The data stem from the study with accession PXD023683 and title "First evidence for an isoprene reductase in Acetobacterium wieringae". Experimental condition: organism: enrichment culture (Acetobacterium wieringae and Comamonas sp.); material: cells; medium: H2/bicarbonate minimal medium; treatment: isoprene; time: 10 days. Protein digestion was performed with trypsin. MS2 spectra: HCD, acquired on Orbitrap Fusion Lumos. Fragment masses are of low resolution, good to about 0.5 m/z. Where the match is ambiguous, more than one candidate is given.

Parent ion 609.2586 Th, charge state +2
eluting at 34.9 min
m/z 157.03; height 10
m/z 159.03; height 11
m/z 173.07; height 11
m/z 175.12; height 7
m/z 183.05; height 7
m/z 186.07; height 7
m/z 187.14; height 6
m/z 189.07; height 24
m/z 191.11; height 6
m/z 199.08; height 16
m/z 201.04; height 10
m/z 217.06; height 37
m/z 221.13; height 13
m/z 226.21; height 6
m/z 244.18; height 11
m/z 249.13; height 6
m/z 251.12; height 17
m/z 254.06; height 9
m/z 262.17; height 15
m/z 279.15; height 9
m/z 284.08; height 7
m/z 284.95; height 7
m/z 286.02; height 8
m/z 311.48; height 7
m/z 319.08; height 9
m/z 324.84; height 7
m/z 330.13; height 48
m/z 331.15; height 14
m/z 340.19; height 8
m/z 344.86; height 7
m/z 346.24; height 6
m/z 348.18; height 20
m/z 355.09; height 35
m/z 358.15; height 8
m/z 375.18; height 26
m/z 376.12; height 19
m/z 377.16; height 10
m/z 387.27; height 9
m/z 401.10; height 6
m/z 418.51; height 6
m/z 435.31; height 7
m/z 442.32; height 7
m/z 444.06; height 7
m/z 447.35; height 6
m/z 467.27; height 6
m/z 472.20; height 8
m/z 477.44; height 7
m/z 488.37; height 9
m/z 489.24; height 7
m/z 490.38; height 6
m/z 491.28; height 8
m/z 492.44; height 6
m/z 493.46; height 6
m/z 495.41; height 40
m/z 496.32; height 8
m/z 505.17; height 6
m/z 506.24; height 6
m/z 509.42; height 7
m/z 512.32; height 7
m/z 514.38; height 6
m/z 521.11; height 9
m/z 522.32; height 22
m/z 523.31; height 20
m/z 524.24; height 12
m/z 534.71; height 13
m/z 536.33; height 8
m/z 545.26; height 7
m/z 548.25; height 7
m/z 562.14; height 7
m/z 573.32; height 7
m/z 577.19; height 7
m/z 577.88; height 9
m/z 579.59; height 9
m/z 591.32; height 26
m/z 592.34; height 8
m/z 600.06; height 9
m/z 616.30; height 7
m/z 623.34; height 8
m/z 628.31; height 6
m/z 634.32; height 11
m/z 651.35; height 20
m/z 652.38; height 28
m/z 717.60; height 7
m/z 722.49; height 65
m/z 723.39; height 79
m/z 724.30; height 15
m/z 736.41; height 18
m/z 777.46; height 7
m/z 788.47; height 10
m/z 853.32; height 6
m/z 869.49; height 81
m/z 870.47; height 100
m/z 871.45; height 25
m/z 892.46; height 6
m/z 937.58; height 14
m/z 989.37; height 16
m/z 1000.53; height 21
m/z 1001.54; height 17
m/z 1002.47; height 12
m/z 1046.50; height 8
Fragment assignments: 262.17 = y2 +N(deam)K; 319.08 = y3 +G; 523.31 = y5 +FG; 652.38 = y6 +E; 723.39 = y7 +A; 870.47 = y8 +F; 1001.54 = y9 +M; 217.06 = b2 +DT; 348.18 = b3 +M; 495.41 = b4 +F; 244.18 = y2-H2O; 358.15 = y4-H2O; 634.32 = y6-H2O; 199.08 = b2-H2O; 330.13 = b3-H2O; 548.25 = b5-H2O; 189.07 = a2; 467.27 = a4; 496.32 = b4 iso1; 724.30 = y7 iso1; 871.45 = y8 iso1; 1002.47 = y9 iso1
Matches:
  DTMFAEFGGN(deam)K 98%
Elemental formula: C53H76N12O19S
Monoisotopic mass: 1216.5070 Da
Matched intensity: 39%
Bond coverage: 7 of 10
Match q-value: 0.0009
Residues whose order the peaks leave open: D1-T2, F7-G8, N10-K11